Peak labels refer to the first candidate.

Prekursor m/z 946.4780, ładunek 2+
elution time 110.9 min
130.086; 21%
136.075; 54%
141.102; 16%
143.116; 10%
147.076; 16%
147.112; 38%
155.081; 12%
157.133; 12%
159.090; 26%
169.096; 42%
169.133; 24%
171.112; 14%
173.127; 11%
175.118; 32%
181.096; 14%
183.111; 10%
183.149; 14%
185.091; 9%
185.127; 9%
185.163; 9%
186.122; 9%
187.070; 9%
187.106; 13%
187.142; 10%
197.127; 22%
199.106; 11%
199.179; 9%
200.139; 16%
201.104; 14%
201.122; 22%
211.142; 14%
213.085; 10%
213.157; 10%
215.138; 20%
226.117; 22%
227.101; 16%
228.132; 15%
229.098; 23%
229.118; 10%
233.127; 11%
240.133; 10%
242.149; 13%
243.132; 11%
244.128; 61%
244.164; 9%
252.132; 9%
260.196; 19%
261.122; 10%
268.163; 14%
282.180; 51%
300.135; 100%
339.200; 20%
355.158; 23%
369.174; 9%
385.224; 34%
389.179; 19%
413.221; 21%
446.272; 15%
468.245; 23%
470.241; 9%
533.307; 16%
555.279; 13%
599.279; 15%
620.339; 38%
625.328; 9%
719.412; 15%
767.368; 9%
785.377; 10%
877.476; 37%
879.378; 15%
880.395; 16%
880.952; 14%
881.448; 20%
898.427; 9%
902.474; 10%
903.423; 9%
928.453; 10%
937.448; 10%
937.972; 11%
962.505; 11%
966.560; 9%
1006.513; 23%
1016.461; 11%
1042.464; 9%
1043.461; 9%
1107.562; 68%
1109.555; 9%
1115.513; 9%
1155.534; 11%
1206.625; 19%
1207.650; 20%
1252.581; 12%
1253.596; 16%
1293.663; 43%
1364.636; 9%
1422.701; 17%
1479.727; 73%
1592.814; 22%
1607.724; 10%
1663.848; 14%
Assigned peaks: 147.112 y(1)+ +K, 260.196 y(2)+ +L, 446.272 y(3)+ +W, 533.307 y(4)+ +S, 620.339 y(5)+ +S, 719.412 y(6)+ +V, 877.476 y(8)+ +GT, 1006.513 y(9)+ +E, 1107.562 y(10)+ +T, 1206.625 y(11)+ +V, 1293.663 y(12)+ +S, 1422.701 y(13)+ +E, 1479.727 y(14)+ +G, 1592.814 y(15)+ +L, 1663.848 y(16)+ +A, 880.952 y(17)++ +P, 229.098 b(2)+ +MP, 300.135 b(3)+ +A, 413.221 b(4)+ +L, 470.241 b(5)+ +G, 599.279 b(6)+ +E, 785.377 b(8)+ +SV, 130.086 y(1)-NH3+, 767.368 b(8)-H2O+, 1155.534 b(12)-H2O+, 201.104 a(2)+, 385.224 a(4)+, 937.972 prec-NH3++, 242.149 internal ALG, 282.180 internal PAL, 339.200 internal PALG, 468.245 internal PALGE, 159.090 immonium W, 881.448 y(17)++ M+1
Best hit: MPALGESVTEGTVSSWLK - 99%
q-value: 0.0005
Measured neutral mass: 1890.941 Da

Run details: Proteolysis was carried out with trypsin. The spectra come from Q Exactive Plus, and fragmentation was by HCD.